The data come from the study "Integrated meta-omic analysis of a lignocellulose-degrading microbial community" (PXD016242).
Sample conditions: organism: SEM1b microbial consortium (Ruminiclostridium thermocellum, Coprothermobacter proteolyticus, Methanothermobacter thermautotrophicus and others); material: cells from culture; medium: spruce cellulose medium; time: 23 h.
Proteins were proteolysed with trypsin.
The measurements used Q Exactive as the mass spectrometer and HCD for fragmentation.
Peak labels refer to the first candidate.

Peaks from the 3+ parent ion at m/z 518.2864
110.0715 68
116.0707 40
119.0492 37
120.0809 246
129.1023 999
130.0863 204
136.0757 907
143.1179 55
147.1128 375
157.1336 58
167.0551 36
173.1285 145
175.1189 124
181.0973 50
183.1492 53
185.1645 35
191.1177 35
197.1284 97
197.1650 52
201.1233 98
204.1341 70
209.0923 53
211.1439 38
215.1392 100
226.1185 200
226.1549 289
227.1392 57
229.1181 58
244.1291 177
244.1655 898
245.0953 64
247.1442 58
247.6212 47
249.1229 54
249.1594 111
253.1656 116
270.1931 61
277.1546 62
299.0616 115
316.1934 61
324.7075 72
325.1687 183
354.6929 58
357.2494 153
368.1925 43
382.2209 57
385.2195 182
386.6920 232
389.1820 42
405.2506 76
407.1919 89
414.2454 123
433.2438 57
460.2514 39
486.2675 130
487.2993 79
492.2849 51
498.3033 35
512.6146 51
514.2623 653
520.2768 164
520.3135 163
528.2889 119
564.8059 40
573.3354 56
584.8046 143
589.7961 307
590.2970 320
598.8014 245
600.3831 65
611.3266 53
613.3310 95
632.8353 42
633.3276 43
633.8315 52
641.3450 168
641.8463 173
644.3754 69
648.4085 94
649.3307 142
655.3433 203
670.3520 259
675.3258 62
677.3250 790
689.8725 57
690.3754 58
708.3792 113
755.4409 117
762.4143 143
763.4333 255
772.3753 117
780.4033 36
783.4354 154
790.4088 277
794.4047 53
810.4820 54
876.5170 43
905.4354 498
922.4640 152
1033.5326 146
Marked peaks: 147.11 (y1), 244.17 (y2), 357.25 (y3), 520.31 (y4), 648.41 (y5), 324.71 (y5++), 763.43 (y6), 382.22 (y6++), 876.52 (y7), 270.19 (b2), 385.22 (b3), 514.26 (b4), 677.33 (b5), 790.41 (b6), 905.44 (b7), 1033.53 (b8), 598.80 (b9++), 655.34 (b10++), 129.10 (y1-H2O), 130.09 (y1-NH3), 226.15 (y2-H2O), 227.14 (y2-NH3), 316.19 (y5-NH3++), 633.33 (y10-H2O++), 253.17 (b2-NH3), 368.19 (b3-NH3), 249.12 (b4-NH3++), 589.80 (b9-H2O++), 486.27 (a4), 649.33 (a5), 762.41 (a6), 183.15 (int(LP-CO)), 201.12 (int(LD-CO)), 211.14 (int(LP)), 229.12 (int(LD)), 244.13 (int(DK)), 249.16 (int(YL-CO)), 277.15 (int(YL)), 405.25 (int(KYL)), 407.19 (int(DKY)), 520.28 (int(YLDK)), 136.08 (imm Y), 590.30 (b9-H2O++ isotope), 633.83 (y10-H2O++ isotope)
Peptide call: IRDEYLDKYLPK, almost certain, 99%
PTMs: none
Monoisotopic mass: 1551.8297 Da
Cleavages seen: 10 of 11
Species: Acetivibrio thermocellus